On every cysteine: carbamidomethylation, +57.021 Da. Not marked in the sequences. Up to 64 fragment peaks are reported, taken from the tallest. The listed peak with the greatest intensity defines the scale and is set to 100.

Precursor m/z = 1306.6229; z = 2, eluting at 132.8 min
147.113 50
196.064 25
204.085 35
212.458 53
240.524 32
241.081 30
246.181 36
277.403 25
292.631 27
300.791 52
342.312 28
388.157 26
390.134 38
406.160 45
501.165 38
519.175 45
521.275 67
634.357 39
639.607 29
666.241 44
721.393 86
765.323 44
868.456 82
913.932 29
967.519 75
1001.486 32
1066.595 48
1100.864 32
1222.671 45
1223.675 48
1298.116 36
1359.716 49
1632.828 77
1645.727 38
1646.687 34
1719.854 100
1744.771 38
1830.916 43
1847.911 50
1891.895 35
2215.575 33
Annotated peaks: 147.113 is y(1), 246.181 is y(2), 390.134 is b(3), 406.160 is internal EEF, 501.165 is b(4)-H2O, 519.175 is b(4), 521.275 is y(5), 634.357 is y(6), 666.241 is b(5), 721.393 is y(7), 765.323 is b(6), 868.456 is y(8), 967.519 is y(9), 1066.595 is y(10), 1222.671 is y(12), 1223.675 is y(12) iso1, 1298.116 is p-NH3++, 1632.828 is y(16), 1645.727 is b(15), 1719.854 is y(17), 1744.771 is b(16), 1830.916 is y(18)-NH3, 1847.911 is y(18)
Leading candidate: EMEEFVQSSGEHGVVVFSLGSMVK
Chance of being right: 0.99
PTMs: none; Theoretical neutral mass: 2611.2298 Da; Intensity explained: 67%

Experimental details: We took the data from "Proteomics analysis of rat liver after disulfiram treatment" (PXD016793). Source species: Rattus norvegicus. Experimental condition: strain: Sprague-Dawley; material: liver; treatment: disulfiram; dose: 100 mg/kg body weight; medium: standard diet; time: 12 weeks. The enzyme used for digestion was trypsin. For these measurements the instrument was Q Exactive and fragmentation was done by HCD.